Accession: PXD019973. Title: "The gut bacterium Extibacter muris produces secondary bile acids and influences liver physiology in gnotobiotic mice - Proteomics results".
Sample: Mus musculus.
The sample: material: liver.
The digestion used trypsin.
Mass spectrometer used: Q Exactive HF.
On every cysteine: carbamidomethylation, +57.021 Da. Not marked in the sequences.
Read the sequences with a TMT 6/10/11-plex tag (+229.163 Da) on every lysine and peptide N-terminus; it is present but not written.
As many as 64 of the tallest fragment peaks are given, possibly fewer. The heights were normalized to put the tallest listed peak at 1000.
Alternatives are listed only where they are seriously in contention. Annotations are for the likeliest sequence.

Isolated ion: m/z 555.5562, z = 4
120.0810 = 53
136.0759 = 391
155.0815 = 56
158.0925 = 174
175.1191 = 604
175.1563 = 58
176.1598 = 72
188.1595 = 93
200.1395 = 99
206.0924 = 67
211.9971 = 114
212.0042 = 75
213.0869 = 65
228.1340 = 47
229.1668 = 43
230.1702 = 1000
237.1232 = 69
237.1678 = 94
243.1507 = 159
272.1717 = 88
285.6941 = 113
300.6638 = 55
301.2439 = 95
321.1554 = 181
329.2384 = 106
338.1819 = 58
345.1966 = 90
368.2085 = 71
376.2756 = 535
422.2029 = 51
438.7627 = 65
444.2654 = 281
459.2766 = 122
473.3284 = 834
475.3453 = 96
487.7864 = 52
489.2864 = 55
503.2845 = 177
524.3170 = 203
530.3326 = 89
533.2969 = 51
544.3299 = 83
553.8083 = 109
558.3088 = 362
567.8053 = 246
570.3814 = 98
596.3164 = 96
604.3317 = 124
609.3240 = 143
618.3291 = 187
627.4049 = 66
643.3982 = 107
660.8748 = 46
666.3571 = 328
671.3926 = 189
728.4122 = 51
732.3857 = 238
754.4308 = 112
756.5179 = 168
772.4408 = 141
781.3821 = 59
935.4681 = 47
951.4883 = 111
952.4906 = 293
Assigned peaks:
cleaved tag: 230.1702
y2(2+): 237.1678
y3(2+): 285.6941
b1: 345.1966
y1: 376.2756
b4(2+): 438.7627
y2: 473.3284
b5(2+): 503.2845
b6(2+): 567.8053
y3: 570.3814
b7-H2O(2+): 609.3240
b7(2+): 618.3291
y4: 627.4049
b8-NH3(2+): 666.3571
b9(2+): 732.3857
Peptide candidates:
* DSKSEETLDEGPPK: 99%
Modifications: only the fixed ones
Chemical formula: C87[13C]12H162N19[15N]3O34
Bonds covered: 10 of 13
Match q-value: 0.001
Measured neutral mass: 2218.196 Da
Order not shown by the fragments: S2-S4, L8-D9